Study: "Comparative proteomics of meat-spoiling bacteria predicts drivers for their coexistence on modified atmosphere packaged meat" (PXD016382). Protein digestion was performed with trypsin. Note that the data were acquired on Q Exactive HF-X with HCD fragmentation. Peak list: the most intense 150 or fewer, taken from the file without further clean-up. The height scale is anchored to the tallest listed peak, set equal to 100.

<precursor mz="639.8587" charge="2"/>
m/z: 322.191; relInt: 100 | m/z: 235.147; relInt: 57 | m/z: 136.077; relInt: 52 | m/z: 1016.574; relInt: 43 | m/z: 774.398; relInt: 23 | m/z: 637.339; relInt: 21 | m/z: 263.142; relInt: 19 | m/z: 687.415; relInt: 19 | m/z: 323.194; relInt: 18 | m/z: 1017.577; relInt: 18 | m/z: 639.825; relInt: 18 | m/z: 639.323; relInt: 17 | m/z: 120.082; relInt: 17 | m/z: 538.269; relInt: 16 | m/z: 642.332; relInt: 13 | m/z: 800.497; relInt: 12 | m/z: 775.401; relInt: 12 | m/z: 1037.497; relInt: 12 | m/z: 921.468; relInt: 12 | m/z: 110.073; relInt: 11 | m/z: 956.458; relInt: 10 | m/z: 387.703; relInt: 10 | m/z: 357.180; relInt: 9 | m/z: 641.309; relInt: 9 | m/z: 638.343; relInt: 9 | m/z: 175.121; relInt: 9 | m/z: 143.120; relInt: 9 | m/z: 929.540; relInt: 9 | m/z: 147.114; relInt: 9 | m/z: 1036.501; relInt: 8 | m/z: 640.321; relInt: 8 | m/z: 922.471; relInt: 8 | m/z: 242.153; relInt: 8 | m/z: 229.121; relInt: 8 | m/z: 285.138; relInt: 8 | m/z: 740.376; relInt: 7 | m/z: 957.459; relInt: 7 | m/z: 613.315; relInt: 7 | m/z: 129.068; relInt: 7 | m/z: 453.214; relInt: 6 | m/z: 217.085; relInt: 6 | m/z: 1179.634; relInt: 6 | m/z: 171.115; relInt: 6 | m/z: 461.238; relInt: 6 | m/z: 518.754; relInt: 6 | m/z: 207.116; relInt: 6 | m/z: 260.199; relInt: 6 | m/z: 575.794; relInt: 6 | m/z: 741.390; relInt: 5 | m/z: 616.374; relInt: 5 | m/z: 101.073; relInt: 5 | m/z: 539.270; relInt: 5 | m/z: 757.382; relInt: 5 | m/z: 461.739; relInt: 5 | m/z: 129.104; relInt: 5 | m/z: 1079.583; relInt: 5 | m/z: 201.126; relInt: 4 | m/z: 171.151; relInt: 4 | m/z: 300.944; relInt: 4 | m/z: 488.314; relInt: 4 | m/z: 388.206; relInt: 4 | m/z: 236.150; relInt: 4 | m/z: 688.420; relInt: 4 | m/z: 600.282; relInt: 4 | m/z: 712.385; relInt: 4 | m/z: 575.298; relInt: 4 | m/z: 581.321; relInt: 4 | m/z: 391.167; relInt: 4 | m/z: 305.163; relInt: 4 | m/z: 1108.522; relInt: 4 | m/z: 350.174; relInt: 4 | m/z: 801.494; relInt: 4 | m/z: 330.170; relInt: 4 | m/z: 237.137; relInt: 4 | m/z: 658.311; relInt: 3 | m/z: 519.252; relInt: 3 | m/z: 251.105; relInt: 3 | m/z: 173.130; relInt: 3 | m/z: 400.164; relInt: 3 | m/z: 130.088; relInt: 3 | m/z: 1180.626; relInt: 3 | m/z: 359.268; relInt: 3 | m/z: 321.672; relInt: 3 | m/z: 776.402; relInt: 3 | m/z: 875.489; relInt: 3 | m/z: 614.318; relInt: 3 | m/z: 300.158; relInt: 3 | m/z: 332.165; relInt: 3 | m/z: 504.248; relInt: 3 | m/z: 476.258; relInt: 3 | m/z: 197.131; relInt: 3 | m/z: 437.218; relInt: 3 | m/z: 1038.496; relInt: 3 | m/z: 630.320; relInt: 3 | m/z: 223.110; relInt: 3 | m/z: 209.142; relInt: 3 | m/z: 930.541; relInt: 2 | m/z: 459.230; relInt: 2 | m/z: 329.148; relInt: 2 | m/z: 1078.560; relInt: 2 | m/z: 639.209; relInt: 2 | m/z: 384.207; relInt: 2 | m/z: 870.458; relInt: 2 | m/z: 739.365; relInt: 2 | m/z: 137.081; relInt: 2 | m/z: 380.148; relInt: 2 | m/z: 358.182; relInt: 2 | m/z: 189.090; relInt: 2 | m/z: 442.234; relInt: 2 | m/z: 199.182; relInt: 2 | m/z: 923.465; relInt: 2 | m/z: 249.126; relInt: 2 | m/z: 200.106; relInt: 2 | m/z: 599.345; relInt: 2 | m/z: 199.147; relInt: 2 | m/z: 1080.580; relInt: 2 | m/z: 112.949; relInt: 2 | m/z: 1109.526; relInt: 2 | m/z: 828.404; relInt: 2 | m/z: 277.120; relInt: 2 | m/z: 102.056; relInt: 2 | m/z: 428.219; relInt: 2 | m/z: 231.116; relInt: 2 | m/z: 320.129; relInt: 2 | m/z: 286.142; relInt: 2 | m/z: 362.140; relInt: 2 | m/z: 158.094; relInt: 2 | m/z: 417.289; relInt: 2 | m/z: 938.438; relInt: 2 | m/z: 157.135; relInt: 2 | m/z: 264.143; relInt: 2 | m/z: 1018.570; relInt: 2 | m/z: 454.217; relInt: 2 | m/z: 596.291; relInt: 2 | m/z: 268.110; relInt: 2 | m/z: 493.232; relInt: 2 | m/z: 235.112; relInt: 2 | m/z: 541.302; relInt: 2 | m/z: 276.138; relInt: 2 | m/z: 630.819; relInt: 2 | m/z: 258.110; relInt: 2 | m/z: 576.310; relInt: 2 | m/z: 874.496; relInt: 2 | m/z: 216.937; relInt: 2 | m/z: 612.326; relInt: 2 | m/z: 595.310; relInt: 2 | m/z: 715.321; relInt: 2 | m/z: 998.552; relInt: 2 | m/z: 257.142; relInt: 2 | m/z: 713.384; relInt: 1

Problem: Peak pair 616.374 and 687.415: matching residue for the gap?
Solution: Taking the difference yields 71.041, in agreement with alanine (A), residue mass 71.037.

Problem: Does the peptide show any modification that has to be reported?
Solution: No, none.

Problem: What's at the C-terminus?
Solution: That is lysine (K).

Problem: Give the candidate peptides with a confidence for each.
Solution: VYSELAQEVLK - almost certain

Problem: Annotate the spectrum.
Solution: 101.073 -> Q immonium, 102.056 -> E immonium, 129.104 -> y1-H2O, 130.088 -> y1-NH3, 136.077 -> Y immonium, 137.081 -> Y immonium 13C, 147.114 -> y1, 235.147 -> a2, 236.150 -> a2 13C, 260.199 -> y2, 263.142 -> b2, 264.143 -> b2 13C, 329.148 -> internal AQE, 330.170 -> internal SEL, 332.165 -> b3-H2O, 350.174 -> b3, 359.268 -> y3, 362.140 -> internal YSE-H2O, 380.148 -> internal YSE, 428.219 -> internal AQEV, 442.234 -> internal ELAQ, 488.314 -> y4, 493.232 -> internal YSEL, 581.321 -> y10-H2O 2+, 599.345 -> y5-NH3, 616.374 -> y5, 687.415 -> y6, 688.420 -> y6 13C, 800.497 -> y7, 801.494 -> y7 13C, 929.540 -> y8, 930.541 -> y8 13C, 1016.574 -> y9, 1017.577 -> y9 13C, 1179.634 -> y10
Probable second peptide in the scan: GALDFHVTDFR (2+, m/z 639.33): 129.068 -> b2, 175.121 -> y1, 242.153 -> b3, 322.191 -> y2, 357.180 -> b4, 437.218 -> y3, 504.248 -> b5, 538.269 -> y4, 637.339 -> y5, 641.309 -> b6, 740.376 -> b7, 774.398 -> y6, 921.468 -> y7, 956.458 -> b9, 1036.501 -> y8